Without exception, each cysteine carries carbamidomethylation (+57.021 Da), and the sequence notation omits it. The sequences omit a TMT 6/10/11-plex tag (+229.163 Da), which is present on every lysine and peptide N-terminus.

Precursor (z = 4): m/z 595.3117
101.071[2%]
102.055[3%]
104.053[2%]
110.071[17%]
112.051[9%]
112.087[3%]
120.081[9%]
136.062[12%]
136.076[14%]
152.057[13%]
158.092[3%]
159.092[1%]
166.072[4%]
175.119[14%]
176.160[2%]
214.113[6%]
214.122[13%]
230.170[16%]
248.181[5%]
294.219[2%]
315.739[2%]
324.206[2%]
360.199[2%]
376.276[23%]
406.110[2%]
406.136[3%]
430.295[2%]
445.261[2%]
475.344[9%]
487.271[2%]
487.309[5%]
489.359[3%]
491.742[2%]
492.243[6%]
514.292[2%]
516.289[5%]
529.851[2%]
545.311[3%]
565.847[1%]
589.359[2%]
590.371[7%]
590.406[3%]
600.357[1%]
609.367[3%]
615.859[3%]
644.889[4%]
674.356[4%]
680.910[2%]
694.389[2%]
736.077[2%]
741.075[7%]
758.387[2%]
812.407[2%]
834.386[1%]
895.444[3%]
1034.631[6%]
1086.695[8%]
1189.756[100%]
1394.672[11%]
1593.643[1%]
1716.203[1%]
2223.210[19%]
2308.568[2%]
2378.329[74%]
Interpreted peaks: immonium E (102.055), immonium M (104.053), immonium H (110.071), immonium F (120.081), immonium Y (136.076), intact tag (230.170), y1 (376.276), y2 (475.344), b6++ (491.742), y3 (590.371), b4-CH4SO (694.389), b4 (758.387), b5 (895.444), b10-H2O (1394.672)
Potential peptides: {"M[+15.9949]FPHHSITESVNYDVK": "high"}
PTMs: oxidation on M1
Error: +1.5 ppm
From protein: Nuclear pore complex protein Nup133 (NUP133, Q8WUM0)
Observed mass: 2377.218 Da

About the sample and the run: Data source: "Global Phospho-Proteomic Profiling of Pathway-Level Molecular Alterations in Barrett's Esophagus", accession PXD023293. The sample material stems from Homo sapiens. Sample details: material: esophageal biopsy; multiplexed: Barrett's esophagus, paired adjacent normal and non-Barrett's control biopsies. Proteins were digested with trypsin. These spectra were measured on Q Exactive HF-X. Where isotope peaks gave a fragment's charge, it was converted to its singly charged m/z.